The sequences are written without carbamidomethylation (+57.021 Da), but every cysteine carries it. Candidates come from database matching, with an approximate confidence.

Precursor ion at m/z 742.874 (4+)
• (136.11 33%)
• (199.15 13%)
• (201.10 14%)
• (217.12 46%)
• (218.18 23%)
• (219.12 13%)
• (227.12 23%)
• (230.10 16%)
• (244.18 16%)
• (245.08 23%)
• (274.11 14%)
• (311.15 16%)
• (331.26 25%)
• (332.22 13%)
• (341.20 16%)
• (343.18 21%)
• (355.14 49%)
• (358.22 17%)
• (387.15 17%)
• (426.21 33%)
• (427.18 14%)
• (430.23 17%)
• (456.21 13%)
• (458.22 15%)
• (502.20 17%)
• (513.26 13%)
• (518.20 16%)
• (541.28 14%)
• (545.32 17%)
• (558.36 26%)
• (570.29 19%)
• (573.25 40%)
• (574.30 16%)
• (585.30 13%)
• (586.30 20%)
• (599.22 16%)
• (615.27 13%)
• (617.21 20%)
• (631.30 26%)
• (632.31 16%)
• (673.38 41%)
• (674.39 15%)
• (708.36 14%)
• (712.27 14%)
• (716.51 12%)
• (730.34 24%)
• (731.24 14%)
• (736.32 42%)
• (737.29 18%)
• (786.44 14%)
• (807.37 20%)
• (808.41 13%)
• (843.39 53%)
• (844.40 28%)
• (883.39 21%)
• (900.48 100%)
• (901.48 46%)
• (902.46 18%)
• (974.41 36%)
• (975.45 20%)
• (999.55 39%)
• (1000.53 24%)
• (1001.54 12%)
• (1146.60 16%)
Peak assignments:
y9: 900.48
y8: 843.39
a2: 217.12
y9 13C: 901.48
y6: 673.38
y10: 999.55
b9: 974.41
Imm-Y: 136.11
y8 13C: 844.40
y5: 558.36
b6: 631.30
y3: 331.26
y10 13C: 1000.53
b2: 245.08
y2: 218.18
b2-H2O: 227.12
b9 13C: 975.45
y4: 430.23
b5: 502.20
b3: 358.22
y11: 1146.60
y6 13C: 674.39
y5-NH3: 541.28
y7: 786.44
y2-NH3: 201.10
ID: MILSGELDDLPEQAFYM[Oxidation]VGGIDQVIAK
Confidence in the match: 99%
Other contenders: none
Formula: C132H210N30O43S2; Intensity explained: 51%; Backbone bonds with an ion: 15 of 26; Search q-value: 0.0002; Protein match: ATP synthase subunit beta (atpD, Q10Z38); Position in protein: 450-476; Measured neutral mass: 2967.467 Da; Residues whose order the peaks leave open: M1-I2, S4-G5, L7-D9, L10-Y16, A26-K27

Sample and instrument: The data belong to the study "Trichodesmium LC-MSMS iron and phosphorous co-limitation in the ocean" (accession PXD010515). The material is from Trichodesmium erythraeum IMS101. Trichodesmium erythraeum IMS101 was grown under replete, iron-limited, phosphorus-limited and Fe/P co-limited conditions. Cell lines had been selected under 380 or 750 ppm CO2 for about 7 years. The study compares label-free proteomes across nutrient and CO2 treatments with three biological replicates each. The sample: strain: IMS101. Proteolytic enzyme: trypsin. Data were collected on Orbitrap Fusion. Expect fragment mass errors of up to 0.5 m/z.